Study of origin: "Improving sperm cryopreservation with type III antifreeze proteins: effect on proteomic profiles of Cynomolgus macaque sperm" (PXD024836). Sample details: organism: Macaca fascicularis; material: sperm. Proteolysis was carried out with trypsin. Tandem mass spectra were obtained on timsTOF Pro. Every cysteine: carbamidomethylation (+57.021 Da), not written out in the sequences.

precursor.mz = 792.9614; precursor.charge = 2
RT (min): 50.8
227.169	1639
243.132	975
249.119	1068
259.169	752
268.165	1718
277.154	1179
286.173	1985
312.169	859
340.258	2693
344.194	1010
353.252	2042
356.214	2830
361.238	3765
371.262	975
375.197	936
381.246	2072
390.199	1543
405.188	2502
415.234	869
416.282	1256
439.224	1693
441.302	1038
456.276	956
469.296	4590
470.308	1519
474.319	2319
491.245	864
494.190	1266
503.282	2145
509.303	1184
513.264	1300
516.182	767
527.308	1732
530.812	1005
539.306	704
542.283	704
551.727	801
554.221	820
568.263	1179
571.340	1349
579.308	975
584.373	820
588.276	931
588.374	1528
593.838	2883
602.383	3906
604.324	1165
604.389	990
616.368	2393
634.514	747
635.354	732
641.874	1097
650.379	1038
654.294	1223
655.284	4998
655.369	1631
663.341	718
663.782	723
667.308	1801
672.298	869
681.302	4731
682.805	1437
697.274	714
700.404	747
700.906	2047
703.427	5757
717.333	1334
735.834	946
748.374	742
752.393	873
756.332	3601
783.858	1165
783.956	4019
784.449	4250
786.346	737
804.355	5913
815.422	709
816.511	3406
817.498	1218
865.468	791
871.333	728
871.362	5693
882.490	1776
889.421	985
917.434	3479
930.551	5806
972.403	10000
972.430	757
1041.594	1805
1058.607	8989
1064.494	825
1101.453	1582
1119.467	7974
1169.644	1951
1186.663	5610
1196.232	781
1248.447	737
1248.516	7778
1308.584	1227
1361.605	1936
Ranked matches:
* LATIQQNLTQLTLK: secure, 99%
Elemental formula: C70H125N19O22 | Theoretical neutral mass: 1583.9247 Da | Backbone bonds with an ion: 10 of 13 | Order not shown by the fragments: L1-A2, T12-K14
Annotated peaks:
ion	m/z
y9	1058.607
y8	930.551
y6	703.427
y10	1186.663
precursor-NH3++	784.449
precursor-H2O++	783.956
y5	602.383
y3	361.238
y7	816.511
y10++	593.838
y4	474.319
b4-H2O	381.246
y12++	700.906
b3	286.173
y10-NH3	1169.644
y9-NH3	1041.594
b8	882.490
b5	527.308
b3-H2O	268.165
b6	655.369
b5-H2O	509.303
y11++	650.379
internal-LTQL	456.276
b7-NH3	752.393
y5-H2O	584.373
b8-NH3	865.468